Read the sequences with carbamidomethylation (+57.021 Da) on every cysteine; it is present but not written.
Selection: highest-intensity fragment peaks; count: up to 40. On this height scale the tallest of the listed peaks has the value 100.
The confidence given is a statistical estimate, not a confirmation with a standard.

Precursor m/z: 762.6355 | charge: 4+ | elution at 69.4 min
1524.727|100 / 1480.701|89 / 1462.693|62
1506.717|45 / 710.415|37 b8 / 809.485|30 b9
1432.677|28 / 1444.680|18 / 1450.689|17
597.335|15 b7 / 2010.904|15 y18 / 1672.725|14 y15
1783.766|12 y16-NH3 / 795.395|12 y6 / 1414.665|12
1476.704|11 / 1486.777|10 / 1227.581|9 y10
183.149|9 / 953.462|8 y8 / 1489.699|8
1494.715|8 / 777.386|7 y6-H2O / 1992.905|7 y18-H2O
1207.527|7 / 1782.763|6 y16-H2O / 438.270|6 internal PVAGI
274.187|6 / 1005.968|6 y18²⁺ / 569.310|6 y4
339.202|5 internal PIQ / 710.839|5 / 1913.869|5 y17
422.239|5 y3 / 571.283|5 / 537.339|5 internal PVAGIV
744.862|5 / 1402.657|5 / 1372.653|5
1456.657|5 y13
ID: SGKPVAGIVVEPIQSEGGDHHASPEFFQK
Match confidence: 0.90
Mass error: -0.6 ppm
Protein match: (S)-3-amino-2-methylpropionate transaminase (g.39442, A0A1B6FKA1)
Location: 281-309
Order taken from the database: S1-G7, V10-E11, I13-Q14, S15-E16, G17-D19, A22-S23, P24-E25, F27-K29

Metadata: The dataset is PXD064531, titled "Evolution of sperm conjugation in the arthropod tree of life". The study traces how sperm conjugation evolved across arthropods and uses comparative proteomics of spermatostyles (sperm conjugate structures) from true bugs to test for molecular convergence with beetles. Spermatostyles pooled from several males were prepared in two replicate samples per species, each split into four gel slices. The sample: organism: Cuerna striata; material: spermatostyles (pooled from several males); extract: SDS-PAGE gel slice, in-gel tryptic digest; fraction: gel slice 3. Enzymatic digestion was performed using trypsin. Acquisition was done on Orbitrap Fusion Lumos.